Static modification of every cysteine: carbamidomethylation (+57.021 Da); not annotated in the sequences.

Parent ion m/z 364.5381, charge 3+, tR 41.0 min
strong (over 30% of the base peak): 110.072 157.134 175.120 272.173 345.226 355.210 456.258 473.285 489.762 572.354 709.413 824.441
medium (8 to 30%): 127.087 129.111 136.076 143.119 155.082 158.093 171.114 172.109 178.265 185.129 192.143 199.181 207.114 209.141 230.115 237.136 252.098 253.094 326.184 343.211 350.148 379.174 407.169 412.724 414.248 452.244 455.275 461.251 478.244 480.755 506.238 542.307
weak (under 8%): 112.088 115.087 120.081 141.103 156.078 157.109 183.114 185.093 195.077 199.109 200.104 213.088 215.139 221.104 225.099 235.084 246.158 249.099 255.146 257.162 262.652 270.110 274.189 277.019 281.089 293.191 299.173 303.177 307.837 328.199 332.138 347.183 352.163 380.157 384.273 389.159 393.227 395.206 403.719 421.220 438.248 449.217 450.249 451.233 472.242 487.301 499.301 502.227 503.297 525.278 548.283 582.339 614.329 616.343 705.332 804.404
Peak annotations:
  110.07 Imm-H
  112.09 Imm-R-NH3
  127.09 internal GP-CO
  143.12 a2
  155.08 internal GP
  157.11 y1-H2O
  158.09 y1-NH3
  171.11 b2
  172.11 internal QA-CO
  175.12 y1
  185.09 internal PD-CO
  200.10 internal QA
  209.14 internal HV-CO
  213.09 internal PD
  225.10 internal DH-CO
  237.14 internal HV
  253.09 internal DH
  257.16 y2-NH3
  270.11 internal GPD
  274.19 y2
  299.17 internal VQA
  307.84 y8³⁺
  328.20 y3-NH3
  345.23 y3
  350.15 internal PDH
  352.16 internal DHV
  355.21 y6²⁺
  403.72 y7-H2O²⁺
  407.17 internal GPDH
  412.72 y7²⁺
  449.22 internal PDHV
  452.24 y8-H2O²⁺
  455.28 y4-H2O
  456.26 y4-NH3
  461.25 y8²⁺
  473.29 y4
  480.76 y9-H2O²⁺
  489.76 y9²⁺
  572.35 y5
  709.41 y6
  824.44 y7
Proposed peptides:
- LGPDHVQAVR - 0.99
Modified residues: none
Elemental formula: C47H78N16O14
Precursor error: +3.8 ppm
Matched intensity: 62%
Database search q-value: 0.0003
Order taken from the database: none

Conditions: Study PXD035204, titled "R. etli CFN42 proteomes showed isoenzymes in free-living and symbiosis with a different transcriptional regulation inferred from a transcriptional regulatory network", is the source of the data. Derived from Rhizobium etli CFN 42. Sample details: strain: CFN42; material: bacteroids from root nodules; setting: symbiosis with Phaseolus vulgaris; time: 18 days post-inoculation. The sample was digested using trypsin. MS/MS on LTQ, fragmentation by HCD.